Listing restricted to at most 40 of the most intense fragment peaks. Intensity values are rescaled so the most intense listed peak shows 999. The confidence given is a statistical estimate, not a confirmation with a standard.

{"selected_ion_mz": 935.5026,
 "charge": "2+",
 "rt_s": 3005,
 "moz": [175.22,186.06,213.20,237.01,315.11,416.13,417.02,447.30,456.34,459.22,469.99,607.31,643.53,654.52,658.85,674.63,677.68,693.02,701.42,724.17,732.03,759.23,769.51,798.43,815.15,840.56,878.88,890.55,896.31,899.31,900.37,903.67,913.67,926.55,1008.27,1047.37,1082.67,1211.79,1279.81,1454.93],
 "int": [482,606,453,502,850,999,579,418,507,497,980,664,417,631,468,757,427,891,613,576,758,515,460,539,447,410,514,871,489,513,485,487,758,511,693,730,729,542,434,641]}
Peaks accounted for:
mz,ion
175.22,y(1) +R
416.13,y(4) +AAV
798.43,y(7) +RPE
899.31,y(8) +T
186.06,b(2) +GQ
926.55,parent-H2O^2
Match: GQC[Carbamidomethyl]QLGLTLTRPEAAVR
Certainty: fairly confident, 90%
PTMs: carbamidomethylation on C3
Molecular formula: C78H136N26O25S
Calculated monoisotopic mass: 1868.9891 Da
Mass error: +0.8 ppm
Matched intensity: 15%
Cleavages seen: 5 of 16
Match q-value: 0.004
Neutral mass: 1868.991 Da
Order taken from the database: G1-Q2, C3-L9, R11-E13, A14-V16

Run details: Derived from Methylorubrum extorquens PA1. Cleavage enzyme: trypsin. Spectra were recorded on Orbitrap Fusion using HCD fragmentation. Fragment masses are of low resolution, good to about 0.5 m/z.